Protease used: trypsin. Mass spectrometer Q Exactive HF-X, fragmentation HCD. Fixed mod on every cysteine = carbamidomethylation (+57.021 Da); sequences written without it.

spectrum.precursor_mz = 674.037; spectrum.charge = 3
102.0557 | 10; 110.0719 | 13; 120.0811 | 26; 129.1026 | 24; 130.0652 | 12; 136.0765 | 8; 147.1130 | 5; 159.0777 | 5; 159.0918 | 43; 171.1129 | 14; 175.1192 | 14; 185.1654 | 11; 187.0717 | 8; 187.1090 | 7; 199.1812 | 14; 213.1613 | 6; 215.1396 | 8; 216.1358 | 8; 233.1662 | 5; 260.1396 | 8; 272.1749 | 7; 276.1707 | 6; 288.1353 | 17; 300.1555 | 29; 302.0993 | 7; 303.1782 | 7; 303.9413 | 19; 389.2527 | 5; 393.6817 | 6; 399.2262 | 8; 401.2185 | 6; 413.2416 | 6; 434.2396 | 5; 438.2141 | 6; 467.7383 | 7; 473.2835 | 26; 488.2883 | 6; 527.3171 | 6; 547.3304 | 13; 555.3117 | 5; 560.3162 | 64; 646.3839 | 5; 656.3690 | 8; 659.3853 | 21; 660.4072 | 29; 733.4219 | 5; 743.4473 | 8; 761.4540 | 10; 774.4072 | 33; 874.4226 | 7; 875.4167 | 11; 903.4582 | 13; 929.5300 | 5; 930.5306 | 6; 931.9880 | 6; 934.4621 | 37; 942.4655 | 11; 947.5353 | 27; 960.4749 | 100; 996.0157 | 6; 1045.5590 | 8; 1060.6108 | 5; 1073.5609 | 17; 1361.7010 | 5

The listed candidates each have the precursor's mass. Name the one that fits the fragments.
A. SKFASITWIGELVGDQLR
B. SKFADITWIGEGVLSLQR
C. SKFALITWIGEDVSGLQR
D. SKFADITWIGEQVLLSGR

Selected: C, SKFALITWIGEDVSGLQR. In terms of matched b and y ions, the counts are 3 for A, 4 for B, 17 for C and 3 for D.

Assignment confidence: almost certain, 99%
Matched peaks:
m/z 960.47: y9
m/z 560.32: y5
m/z 159.09: immonium W
m/z 774.41: y7
m/z 300.16: internal IGE
m/z 660.41: b6
m/z 947.54: b8
m/z 473.28: y4
m/z 120.08: immonium F
m/z 659.39: y6
m/z 1073.56: y10
m/z 288.14: internal TW
m/z 175.12: y1
m/z 171.11: internal IG
m/z 547.33: b5
m/z 903.46: y8
m/z 942.47: y9-18
m/z 761.45: b7
m/z 102.06: immonium E
m/z 216.14: b2
m/z 743.45: b7-18
m/z 187.07: internal GE
m/z 215.14: internal IT
m/z 260.14: internal TW-28
m/z 302.10: internal GED
m/z 303.18: y2
m/z 187.11: internal VS
m/z 401.22: internal ITW
m/z 930.53: b8-18 isotope
m/z 276.17: internal KF
m/z 929.53: b8-18
m/z 1060.61: b9
m/z 1361.70: b12
m/z 434.24: b4
m/z 159.08: internal GE-28